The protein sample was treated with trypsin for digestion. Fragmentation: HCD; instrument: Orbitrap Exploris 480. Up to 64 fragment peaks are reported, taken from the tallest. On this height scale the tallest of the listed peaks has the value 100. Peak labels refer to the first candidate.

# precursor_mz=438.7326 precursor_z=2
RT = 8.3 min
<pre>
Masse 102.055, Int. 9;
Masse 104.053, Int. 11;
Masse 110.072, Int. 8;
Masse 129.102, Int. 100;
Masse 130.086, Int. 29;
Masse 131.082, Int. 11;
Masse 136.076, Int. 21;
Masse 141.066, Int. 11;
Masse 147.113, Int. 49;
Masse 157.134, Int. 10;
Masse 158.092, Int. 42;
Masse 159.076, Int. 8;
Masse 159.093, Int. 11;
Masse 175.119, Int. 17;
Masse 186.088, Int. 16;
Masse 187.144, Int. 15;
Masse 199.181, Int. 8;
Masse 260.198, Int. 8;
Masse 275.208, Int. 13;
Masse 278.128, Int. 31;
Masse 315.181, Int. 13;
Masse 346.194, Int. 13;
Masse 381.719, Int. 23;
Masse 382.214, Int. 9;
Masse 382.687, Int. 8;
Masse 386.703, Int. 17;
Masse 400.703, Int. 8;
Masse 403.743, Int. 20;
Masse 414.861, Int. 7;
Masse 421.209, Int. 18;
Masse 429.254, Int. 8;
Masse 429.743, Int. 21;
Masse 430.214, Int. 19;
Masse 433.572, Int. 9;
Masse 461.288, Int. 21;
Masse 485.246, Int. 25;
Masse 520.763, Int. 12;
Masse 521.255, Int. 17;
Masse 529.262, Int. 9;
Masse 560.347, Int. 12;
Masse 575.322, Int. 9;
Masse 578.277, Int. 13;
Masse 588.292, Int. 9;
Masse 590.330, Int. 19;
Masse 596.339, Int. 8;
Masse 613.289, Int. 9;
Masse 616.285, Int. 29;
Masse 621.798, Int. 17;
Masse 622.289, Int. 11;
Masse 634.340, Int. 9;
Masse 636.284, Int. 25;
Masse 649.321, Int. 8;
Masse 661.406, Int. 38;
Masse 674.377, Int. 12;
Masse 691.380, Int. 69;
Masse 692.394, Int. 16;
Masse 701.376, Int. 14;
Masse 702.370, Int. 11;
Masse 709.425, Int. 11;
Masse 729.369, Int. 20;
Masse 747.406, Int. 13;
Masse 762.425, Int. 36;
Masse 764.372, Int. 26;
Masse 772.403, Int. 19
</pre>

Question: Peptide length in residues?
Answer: Length: 7 residues.

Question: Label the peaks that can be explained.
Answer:
imm. E: 102.055
y1-H2O: 129.102
y1-NH3: 130.086
y1: 147.113
a2: 158.092
imm. W: 159.093
b2: 186.088
y2: 275.208
y5 2+: 346.194
y3: 461.288
y4: 590.330
y5: 691.380
y6: 762.425

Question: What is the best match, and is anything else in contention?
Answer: NATEWKK
Probability: 0.99
Other contenders: none